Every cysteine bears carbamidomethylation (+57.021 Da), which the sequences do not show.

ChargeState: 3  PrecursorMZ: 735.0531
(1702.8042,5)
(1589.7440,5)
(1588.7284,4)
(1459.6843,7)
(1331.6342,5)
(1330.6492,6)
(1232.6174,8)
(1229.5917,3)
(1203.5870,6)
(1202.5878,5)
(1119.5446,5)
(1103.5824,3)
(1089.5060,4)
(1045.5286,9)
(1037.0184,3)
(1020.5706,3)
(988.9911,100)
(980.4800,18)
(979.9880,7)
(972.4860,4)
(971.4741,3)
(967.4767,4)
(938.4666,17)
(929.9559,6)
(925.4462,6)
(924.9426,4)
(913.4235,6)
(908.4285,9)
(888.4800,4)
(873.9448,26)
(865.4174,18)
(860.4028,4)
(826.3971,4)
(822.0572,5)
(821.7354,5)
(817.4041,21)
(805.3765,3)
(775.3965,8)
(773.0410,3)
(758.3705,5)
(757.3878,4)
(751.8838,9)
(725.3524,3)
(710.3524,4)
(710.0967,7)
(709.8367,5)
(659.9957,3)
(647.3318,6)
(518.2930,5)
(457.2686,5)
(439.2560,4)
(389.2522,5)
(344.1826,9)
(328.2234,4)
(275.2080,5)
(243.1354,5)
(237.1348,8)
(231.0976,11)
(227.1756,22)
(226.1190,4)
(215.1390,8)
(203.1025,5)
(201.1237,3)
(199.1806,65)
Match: LITELMNERNTLQEENKK
Certainty: confident
Competing matches: none found
Monoisotopic mass: 2202.1314 Da
Bonds covered: 12 of 17
Protein: DNA endonuclease RBBP8 (RBBP8, Q99708)
Ions assigned:
a2	199.1806
internal-TE-28	203.1025
internal-IT	215.1390
b2	227.1756
internal-TE	231.0976
internal-EL	243.1354
y2	275.2080
b3	328.2234
internal-ITE	344.1826
y3	389.2522
b4-18	439.2560
b4	457.2686
y4	518.2930
y5	647.3318
y12^2	751.8838
y6-18	757.3878
y6-17	758.3705
y6	775.3965
y13^2	817.4041
y14^2	873.9448
y7	888.4800
y15-17^2	929.9559
y15^2	938.4666
y16-18^2	979.9880
y16-17^2	980.4800
y16^2	988.9911
y17-17^2	1037.0184
y17^2	1045.5286

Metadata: Source organism: Homo sapiens. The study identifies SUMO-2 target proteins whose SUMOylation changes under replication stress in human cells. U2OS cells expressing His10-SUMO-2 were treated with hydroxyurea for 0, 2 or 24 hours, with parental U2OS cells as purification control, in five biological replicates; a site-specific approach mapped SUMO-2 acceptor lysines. Sample details: strain: U2OS; treatment: hydroxyurea; time: 24 h; extract: His10-SUMO-2 conjugate purification (denaturing). Enzyme used for proteolysis: trypsin. Fragmentation was carried out by HCD.